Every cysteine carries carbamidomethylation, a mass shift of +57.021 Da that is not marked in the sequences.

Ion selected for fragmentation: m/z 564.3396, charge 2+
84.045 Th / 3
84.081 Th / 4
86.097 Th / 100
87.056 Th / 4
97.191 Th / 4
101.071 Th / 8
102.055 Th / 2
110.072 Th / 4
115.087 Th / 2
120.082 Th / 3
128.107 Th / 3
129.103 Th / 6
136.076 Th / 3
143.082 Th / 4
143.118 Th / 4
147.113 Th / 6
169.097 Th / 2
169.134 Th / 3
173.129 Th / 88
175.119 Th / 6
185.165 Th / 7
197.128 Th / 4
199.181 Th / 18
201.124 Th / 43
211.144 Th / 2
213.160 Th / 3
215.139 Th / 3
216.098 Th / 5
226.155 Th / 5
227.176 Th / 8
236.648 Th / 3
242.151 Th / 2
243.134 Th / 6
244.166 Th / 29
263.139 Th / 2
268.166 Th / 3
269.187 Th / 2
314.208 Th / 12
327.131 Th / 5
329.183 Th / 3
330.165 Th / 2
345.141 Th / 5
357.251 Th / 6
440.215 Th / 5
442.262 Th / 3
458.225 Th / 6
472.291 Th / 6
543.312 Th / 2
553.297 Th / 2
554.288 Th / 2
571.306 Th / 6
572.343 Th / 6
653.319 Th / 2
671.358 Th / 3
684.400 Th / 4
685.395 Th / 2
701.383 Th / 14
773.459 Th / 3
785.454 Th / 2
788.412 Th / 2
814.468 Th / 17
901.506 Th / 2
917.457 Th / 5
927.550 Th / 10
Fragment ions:
mz,ion
147.113,y1 +K
244.166,y2 +P
357.251,y3 +L
572.343,y5 +SQ
701.383,y6 +E
814.468,y7 +L
927.550,y8 +I
201.124,b2 +SI
314.208,b3 +I
129.103,y1-H2O
226.155,y2-H2O
173.129,a2
199.181,int II-CO
211.144,int LP
215.139,int LE-CO
216.098,int SQ
227.176,int II
242.151,int QL
243.134,int LE
327.131,int ESQ-H2O
329.183,int SQL
330.165,int LES
345.141,int ESQ
458.225,int LESQ
84.045,imm(E-H2O)
84.081,imm(K-NH3)
86.097,imm(L/I)
101.071,imm(Q)
102.055,imm(E)
Leading candidate: SIILESQLPK [very high, 99%]
Elemental formula: C51H90N12O16
Monoisotopic mass: 1126.6598 Da
Share of listed intensity explained: 78%
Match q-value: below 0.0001
Neutral mass: 1126.665 Da
Residues whose order the peaks leave open: S1-I2, S6-Q7

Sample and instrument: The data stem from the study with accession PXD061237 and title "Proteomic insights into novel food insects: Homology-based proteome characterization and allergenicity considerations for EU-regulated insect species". Digest: trypsin. These spectra were measured on Q Exactive HF.